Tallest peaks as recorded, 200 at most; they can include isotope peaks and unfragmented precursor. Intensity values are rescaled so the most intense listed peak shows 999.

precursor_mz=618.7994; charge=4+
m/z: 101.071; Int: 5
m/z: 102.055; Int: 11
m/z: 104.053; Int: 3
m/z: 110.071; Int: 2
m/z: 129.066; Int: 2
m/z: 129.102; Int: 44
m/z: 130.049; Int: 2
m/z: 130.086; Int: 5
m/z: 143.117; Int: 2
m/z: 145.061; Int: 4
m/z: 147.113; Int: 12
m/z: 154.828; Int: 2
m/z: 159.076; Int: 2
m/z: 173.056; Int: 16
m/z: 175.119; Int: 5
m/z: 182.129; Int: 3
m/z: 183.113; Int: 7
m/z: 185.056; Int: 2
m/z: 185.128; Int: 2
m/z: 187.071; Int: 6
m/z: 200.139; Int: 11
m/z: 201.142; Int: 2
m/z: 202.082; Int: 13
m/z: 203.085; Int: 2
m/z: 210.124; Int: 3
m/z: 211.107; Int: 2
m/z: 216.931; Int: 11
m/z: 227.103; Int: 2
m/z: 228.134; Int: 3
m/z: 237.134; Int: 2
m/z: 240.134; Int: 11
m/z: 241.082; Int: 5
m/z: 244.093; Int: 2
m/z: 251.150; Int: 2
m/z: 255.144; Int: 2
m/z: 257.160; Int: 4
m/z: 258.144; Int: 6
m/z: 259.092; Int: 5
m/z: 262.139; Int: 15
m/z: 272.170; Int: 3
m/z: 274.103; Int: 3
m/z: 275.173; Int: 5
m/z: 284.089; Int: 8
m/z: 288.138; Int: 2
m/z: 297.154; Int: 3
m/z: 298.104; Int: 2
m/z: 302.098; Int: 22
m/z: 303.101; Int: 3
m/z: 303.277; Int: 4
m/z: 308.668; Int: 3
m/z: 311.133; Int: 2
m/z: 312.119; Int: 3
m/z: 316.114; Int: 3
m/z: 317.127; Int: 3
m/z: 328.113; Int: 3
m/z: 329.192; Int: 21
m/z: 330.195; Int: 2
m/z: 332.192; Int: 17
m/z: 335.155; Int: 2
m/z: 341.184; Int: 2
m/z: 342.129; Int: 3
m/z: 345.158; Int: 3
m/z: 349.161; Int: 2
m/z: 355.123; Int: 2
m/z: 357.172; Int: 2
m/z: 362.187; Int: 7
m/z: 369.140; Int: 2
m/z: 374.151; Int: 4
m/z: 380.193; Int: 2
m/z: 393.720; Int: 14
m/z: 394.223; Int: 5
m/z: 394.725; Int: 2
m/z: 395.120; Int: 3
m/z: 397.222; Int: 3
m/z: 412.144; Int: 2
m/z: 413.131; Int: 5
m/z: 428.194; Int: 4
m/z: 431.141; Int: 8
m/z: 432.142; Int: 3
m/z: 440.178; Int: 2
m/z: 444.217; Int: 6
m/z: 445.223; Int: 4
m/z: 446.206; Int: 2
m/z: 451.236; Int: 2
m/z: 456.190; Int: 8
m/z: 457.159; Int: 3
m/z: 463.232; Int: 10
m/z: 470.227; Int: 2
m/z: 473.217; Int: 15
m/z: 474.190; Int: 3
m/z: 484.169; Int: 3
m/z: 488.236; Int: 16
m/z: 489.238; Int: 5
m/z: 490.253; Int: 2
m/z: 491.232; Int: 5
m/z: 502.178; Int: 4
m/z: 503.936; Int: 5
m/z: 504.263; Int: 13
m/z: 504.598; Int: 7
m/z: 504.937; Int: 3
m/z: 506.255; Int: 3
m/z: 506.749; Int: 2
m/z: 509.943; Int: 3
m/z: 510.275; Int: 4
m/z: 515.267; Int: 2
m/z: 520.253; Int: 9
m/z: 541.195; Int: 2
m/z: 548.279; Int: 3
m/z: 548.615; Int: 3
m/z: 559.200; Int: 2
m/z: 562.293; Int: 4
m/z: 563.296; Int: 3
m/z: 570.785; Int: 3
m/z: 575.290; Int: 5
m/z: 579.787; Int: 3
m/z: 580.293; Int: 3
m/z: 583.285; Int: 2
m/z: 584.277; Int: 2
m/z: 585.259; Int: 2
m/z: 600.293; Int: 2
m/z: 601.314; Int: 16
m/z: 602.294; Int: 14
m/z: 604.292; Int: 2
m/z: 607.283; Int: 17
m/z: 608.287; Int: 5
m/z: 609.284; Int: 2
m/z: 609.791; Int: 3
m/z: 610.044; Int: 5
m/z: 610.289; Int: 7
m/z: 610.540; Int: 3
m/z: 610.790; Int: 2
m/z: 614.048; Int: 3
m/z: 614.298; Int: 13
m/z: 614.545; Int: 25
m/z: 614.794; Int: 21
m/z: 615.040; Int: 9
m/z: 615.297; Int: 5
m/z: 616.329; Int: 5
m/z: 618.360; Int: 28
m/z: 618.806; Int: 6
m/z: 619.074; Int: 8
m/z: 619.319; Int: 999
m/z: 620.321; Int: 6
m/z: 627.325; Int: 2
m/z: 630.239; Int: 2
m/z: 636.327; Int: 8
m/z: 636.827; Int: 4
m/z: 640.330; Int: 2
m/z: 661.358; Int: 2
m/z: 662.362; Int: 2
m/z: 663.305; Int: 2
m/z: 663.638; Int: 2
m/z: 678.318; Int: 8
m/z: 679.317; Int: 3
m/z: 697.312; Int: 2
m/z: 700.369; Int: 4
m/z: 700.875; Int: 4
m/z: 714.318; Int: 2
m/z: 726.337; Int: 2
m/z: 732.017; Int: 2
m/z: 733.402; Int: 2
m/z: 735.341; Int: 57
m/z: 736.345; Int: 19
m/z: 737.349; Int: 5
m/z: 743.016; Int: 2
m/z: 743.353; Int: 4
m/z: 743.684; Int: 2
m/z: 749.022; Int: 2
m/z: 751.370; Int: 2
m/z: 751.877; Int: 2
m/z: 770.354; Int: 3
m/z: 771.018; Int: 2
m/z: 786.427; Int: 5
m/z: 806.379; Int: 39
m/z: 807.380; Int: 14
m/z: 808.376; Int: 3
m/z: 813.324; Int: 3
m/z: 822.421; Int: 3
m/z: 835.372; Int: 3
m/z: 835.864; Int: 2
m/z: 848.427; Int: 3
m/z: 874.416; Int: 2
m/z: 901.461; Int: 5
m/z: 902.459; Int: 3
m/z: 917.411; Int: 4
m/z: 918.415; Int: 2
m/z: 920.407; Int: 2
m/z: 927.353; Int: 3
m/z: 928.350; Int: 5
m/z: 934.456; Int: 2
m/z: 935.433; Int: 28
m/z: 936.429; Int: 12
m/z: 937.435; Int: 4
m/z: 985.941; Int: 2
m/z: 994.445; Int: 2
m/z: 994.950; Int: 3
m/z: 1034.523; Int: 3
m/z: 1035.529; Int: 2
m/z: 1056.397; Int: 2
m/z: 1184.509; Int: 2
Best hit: QVEKN[Deamidated]DDDQKIEQDGIKPEDK (98%)
Mods: deamidation on N5
Theoretical neutral mass: 2471.1664 Da
Precursor mass error: +0.9 ppm
Matched intensity: 16%
Bonds covered: 16 of 20
Protein match: Neuromodulin (GAP43, P17677)
Location: 10-30
Measured neutral mass: 2471.168 Da
Order not fixed by the main ion series: Q1-V2, G15-I16, P18-E19
Interpreted peaks:
- 101.071: a1
- 102.055: imm(E)
- 129.102: y1-18
- 130.086: y1-17
- 147.113: y1
- 200.139: a2
- 201.142: a2 isotope
- 210.124: b2-18
- 211.107: b2-17
- 228.134: b2
- 262.139: y2
- 308.668: y5^2+
- 342.129: internal-PED
- 349.161: b6-18^2+
- 357.172: b3
- 374.151: y3-17
- 393.720: y7^2+
- 394.223: y7^2+ isotope
- 394.725: y7^2+ 2nd isotope
- 451.236: y8^2+
- 470.227: y4-18
- 488.236: y4
- 489.238: y4 isotope
- 506.255: y9-18^2+
- 506.749: y9-17^2+
- 509.943: y13^3+
- 510.275: y13^3+ isotope
- 515.267: y9^2+
- 548.279: y14^3+
- 548.615: y14^3+ isotope
- 570.785: y10-18^2+
- 579.787: y10^2+
- 580.293: y10^2+ isotope
- 600.293: b5
- 614.298: precursor-18^4+
- 614.545: precursor-17^4+
- 614.794: precursor-17^4+ isotope
- 615.040: precursor-17^4+ 2nd isotope
- 616.329: y5
- 627.325: y11-18^2+
- 636.327: y11^2+
- 636.827: y11^2+ isotope
- 663.305: y17^3+
- 663.638: y17^3+ isotope
- 697.312: b6-18
- 700.369: y12^2+
- 700.875: y12^2+ isotope
- 749.022: y19^3+
- 786.427: y7
- 813.324: b7-17
- 901.461: y8
- 902.459: y8 isotope
- 920.407: b16-17^2+
- 928.350: b8-17
- 985.941: y17-17^2+
- 994.445: y17^2+
- 994.950: y17^2+ isotope
- 1056.397: b9-17
- 1184.509: b10-17

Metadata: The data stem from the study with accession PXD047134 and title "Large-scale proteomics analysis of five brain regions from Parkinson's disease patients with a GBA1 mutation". The biological source of the sample is Homo sapiens. Conditions of this sample: material: brain tissue; clinical group: idiopathic Parkinson's disease. The proteins had been digested by trypsin. Instrument: Q Exactive HF, HCD.